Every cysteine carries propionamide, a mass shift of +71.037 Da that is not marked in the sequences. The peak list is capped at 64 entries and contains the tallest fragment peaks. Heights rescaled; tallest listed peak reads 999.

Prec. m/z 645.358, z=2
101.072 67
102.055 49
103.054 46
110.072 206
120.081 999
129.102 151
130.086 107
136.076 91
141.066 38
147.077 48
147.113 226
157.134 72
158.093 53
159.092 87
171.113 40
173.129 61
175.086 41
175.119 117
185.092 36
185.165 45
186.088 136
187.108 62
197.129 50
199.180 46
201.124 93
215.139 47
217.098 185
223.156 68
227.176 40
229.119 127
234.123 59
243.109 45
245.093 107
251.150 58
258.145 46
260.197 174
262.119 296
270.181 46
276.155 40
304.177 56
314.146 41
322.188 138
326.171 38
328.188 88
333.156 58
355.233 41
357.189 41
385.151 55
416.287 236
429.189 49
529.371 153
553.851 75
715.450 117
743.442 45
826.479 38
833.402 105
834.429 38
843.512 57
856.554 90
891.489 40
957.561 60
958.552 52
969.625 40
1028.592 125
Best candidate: FNANQWIGVIK
Assignment confidence: high, 99%
Mods: none
Calculated monoisotopic mass: 1288.6928 Da
Matched intensity: 57%
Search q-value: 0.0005
Peak annotations:
101.072 67 immonium Q
102.055 49 none
103.054 46 none
110.072 206 none
120.081 999 immonium F
129.102 151 y1-H2O
130.086 107 y1-NH3
136.076 91 none
141.066 38 none
147.077 48 none
147.113 226 y1
157.134 72 none
158.093 53 int NA-CO
159.092 87 immonium W
171.113 40 int IG
173.129 61 none
175.086 41 none
175.119 117 none
185.092 36 none
185.165 45 none
186.088 136 int NA
187.108 62 none
197.129 50 none
199.180 46 none
201.124 93 none
215.139 47 none
217.098 185 none
223.156 68 none
227.176 40 none
229.119 127 none
234.123 59 a2
243.109 45 int NQ
245.093 107 b2-NH3
251.150 58 none
258.145 46 none
260.197 174 y2
262.119 296 b2
270.181 46 int IGV
276.155 40 none
304.177 56 none
314.146 41 int ANQ
322.188 138 none
326.171 38 none
328.188 88 none
333.156 58 b3
355.233 41 none
357.189 41 none
385.151 55 none
416.287 236 y4
429.189 49 b4-H2O
529.371 153 y5
553.851 75 none
715.450 117 y6
743.442 45 none
826.479 38 y7-NH3
833.402 105 none
834.429 38 none
843.512 57 y7
856.554 90 none
891.489 40 none
957.561 60 y8
958.552 52 none
969.625 40 none
1028.592 125 y9

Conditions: enzyme=trypsin. The mass spectrometer was Q Exactive.